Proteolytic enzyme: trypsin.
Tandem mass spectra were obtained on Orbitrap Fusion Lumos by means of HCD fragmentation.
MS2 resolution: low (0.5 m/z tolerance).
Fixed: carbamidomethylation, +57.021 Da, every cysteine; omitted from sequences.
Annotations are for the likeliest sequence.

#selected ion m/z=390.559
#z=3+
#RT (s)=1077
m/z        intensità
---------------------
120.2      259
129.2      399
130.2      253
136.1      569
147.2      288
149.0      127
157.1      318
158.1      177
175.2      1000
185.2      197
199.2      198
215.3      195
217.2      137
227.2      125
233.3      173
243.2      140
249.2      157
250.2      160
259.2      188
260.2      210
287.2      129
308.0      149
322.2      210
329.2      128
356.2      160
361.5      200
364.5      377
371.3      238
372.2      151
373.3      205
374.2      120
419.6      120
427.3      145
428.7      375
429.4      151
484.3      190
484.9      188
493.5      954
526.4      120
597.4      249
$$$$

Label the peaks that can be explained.
175.2 (y1) | 308.0 (y5²⁺) | 364.5 (y6²⁺) | 428.7 (y7²⁺) | 493.5 (y8²⁺) | 185.2 (b2) | 427.3 (y3-NH3) | 526.4 (y4-NH3) | 157.1 (a2 or y1-H2O)

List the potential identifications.
SPEEIAVLRR (confident)

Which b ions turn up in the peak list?
b2.